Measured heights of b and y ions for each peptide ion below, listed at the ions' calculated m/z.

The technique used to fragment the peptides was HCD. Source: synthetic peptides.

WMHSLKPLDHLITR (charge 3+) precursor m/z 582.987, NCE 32
175.119 18 y1
276.167 11 y2
318.127 8 b2
320.200 43 y5 2+
377.714 12 y6 2+
389.251 44 y3
434.256 3 y7 2+
440.729 2 b7 2+
455.186 35 b3
482.782 64 y8 2+
497.271 1 b8 2+
502.335 56 y4
542.218 7 b4
546.830 24 y9 2+
554.784 2 b9 2+
603.372 9 y10 2+
623.313 5 b10 2+
639.394 72 y5
646.888 57 y11 2+
655.302 9 b5
679.856 4 b11 2+
715.417 73 y12 2+
754.421 34 y6
780.938 15 y13 2+
783.397 3 b6
867.505 9 y7
964.557 100 y8
993.534 1 b8
1092.652 11 y9
1108.561 3 b9
1205.736 7 y10
1292.769 7 y11

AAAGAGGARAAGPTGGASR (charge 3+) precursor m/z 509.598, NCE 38
143.081 39 b2
175.119 11 y1
214.119 5 b3
262.151 2 y2
271.140 9 b4
323.169 2 y7 2+
333.188 1 y3
342.183 3 b9 2+
351.680 1 y8 2+
387.199 1 y9 2+
390.210 4 y4
399.199 1 b6
413.220 2 b11 2+
447.231 11 y5
500.768 2 y11 2+
536.286 3 y12 2+
548.279 9 y6
564.797 15 y13 2+
593.308 78 y14 2+
628.826 34 y15 2+
645.331 9 y7
657.337 100 y16 2+
683.358 3 b9
692.856 87 y17 2+
702.353 17 y8
728.374 9 y18 2+
754.395 1 b10
773.390 13 y9
825.433 1 b11
844.427 14 y10
882.454 1 b12

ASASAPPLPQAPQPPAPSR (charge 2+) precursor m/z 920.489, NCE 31
159.076 1 b2
175.119 1 y1
230.114 1 b3
317.146 2 b4
359.204 3 y3
388.183 1 b5
485.235 1 b6
527.294 1 y5
573.307 5 y11 2+
582.288 1 b7
624.346 9 y6
629.849 1 y12 2+
678.375 2 y13 2+
695.372 2 b8
726.902 100 y14 2+
752.405 1 y7
762.420 1 y15 2+
849.458 10 y8
991.521 1 b11
1048.553 1 y10
1145.606 31 y11
1216.632 1 b13
1258.690 3 y12
1355.743 10 y13
1452.796 23 y14
1523.833 1 y15

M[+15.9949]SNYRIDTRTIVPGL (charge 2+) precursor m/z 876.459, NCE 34
189.123 2 y2
235.075 3 b2
286.176 65 y3
385.245 5 y4
577.275 4 b9 2+
620.872 5 y11 2+
627.798 3 b10 2+
684.340 9 b11 2+
733.875 9 b12 2+
759.425 9 y13 2+
802.941 15 y14 2+
856.525 100 y8
896.393 26 b7
971.552 8 y9
1084.636 10 y10

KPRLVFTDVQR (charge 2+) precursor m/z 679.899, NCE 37
175.119 84 y1
226.155 9 b2
303.178 5 y2
382.256 6 b3
402.246 100 y3
479.279 19 b8 2+
528.814 5 b9 2+
567.325 26 y9 2+
615.851 18 y10 2+
618.321 5 y5
765.389 20 y6
864.457 15 y7
957.552 85 b8
977.541 31 y8
1056.620 11 b9
1184.679 8 b10

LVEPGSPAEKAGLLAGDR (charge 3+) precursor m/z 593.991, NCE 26
175.119 2 y1
213.160 30 b2
266.148 1 y5 2+
322.690 1 y6 2+
342.202 11 b3
347.167 3 y3
418.204 6 y4
450.767 1 y9 2+
515.288 1 y10 2+
531.289 4 y5
550.807 1 y11 2+
568.801 1 b12 2+
583.309 1 b6
599.333 21 y12 2+
625.343 1 b13 2+
642.849 2 y13 2+
644.373 1 y6
671.360 5 y14 2+
701.394 3 y7
719.886 100 y15 2+
772.431 4 y8
784.407 36 y16 2+
833.942 3 y17 2+
900.526 1 y9
1029.569 1 y10
1197.659 1 y12

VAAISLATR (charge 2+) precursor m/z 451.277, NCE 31
171.113 52 b2
175.119 7 y1
242.150 33 b3
274.164 1 y5 2+
276.167 3 y2
330.706 2 y6 2+
347.204 10 y3
355.234 1 b4
442.266 1 b5
460.288 14 y4
547.320 100 y5
660.404 38 y6
731.441 88 y7
802.478 38 y8

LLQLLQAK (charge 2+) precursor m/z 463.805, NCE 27
147.113 3 y1
218.150 10 y2
227.175 32 b2
230.150 1 y4 2+
346.208 13 y3
350.721 6 y6 2+
355.234 20 b3
407.263 8 y7 2+
459.293 24 y4
468.318 3 b4
572.377 44 y5
581.402 1 b5
700.435 100 y6
813.519 21 y7

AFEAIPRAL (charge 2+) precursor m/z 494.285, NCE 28
132.102 1 y1
203.139 1 y2
219.113 46 b2
228.650 4 y4 2+
285.192 1 y5 2+
348.155 24 b3
359.240 2 y3
419.193 20 b4
456.293 100 y4
458.766 1 y8 2+
532.277 2 b5
569.377 27 y5
640.414 65 y6
769.457 78 y7
785.430 1 b7
856.468 1 b8
916.525 1 y8

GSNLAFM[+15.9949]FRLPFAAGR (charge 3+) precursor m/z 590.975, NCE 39
145.061 18 b2
175.119 43 y1
232.140 9 y2
259.104 39 b3
303.178 10 y3
309.672 7 y6 2+
366.214 3 y7 2+
372.188 8 b4
374.215 20 y4
443.225 6 b5
444.264 12 y8 2+
517.798 42 y9 2+
521.283 13 y5
618.336 100 y6
664.850 60 y11 2+
700.369 64 y12 2+
731.420 41 y7
756.911 14 y13 2+
813.932 3 y14 2+

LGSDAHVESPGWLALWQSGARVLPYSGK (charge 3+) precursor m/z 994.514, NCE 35
147.113 32 y1
171.113 9 b2
204.134 46 y2
258.145 5 b3
291.166 86 y3
373.172 6 b4
444.209 6 b5
454.230 30 y4
525.746 7 b11 2+
551.282 90 y5
581.268 100 b6
618.786 30 b12 2+
664.366 14 y6
675.328 20 b13 2+
680.336 68 b7
710.846 9 b14 2+
724.886 5 y13 2+
809.379 39 b8
816.946 3 y15 2+
860.428 4 b16 2+
896.411 46 b9
919.536 8 y8
966.528 4 y17 2+
990.573 7 y9
995.039 6 y18 2+
1043.565 7 y19 2+
1047.595 21 y10
1050.485 38 b11
1134.627 68 y11
1159.587 8 b22 2+
1236.564 32 b12
1262.685 53 y12
1349.648 8 b13
1420.686 14 b14
1448.765 60 y13
1561.849 23 y14
1632.886 25 y15
1745.970 8 y16

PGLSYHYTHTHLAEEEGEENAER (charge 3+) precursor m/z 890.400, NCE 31
155.081 35 b2
175.119 24 y1
268.166 15 b3
355.198 13 b4
489.242 11 y4
618.284 9 y5
647.802 46 b11 2+
655.320 20 b6
704.344 25 b12 2+
739.862 22 b13 2+
747.327 9 y6
756.832 17 y13 2+
804.348 49 y7
807.356 10 y14 2+
868.905 19 b15 2+
933.391 35 y8
1007.940 14 y17 2+
1062.433 28 y9
1076.470 35 y18 2+
1157.537 14 b10
1158.002 13 y19 2+
1191.476 38 y10
1201.518 19 y20 2+
1262.513 100 y11
1375.597 35 y12

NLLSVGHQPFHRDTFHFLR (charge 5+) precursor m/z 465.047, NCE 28
175.119 8 y1
218.139 2 y3 2+
228.134 20 b2
286.669 13 y4 2+
288.203 8 y2
341.218 7 b3
360.203 2 y5 2+
410.216 2 y9 3+
410.727 6 y6 2+
435.271 28 y3
459.239 6 y10 3+
491.590 44 y11 3+
534.276 5 y12 3+
534.943 2 b14 3+
546.291 4 y8 2+
572.330 7 y4
579.962 22 y13 3+
598.969 94 y14 3+
614.820 10 y9 2+
615.823 3 b11 2+
631.992 43 y15 3+
661.003 100 y16 3+
688.355 7 y10 2+
698.698 6 y17 3+
736.881 56 y11 2+
800.910 16 y12 2+
801.910 7 b14 2+
820.446 2 y6
869.440 3 y13 2+
897.950 9 y14 2+

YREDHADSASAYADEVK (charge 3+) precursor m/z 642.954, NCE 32
147.113 24 y1
246.181 19 y2
351.154 72 b5 2+
375.224 7 y3
386.672 30 b6 2+
444.186 100 b7 2+
487.702 51 b8 2+
490.251 12 y4
523.220 25 b9 2+
561.288 22 y5
564.241 28 b4
566.736 20 b10 2+
602.255 24 b11 2+
683.787 12 b12 2+
701.300 23 b5
724.351 33 y6
772.337 5 b6
776.819 23 b14 2+
795.388 23 y7
841.340 7 b15 2+
882.420 45 y8
887.364 8 b7
953.457 13 y9
974.396 3 b8
1040.490 20 y10
1045.433 6 b9
1155.516 16 y11
1203.503 6 b11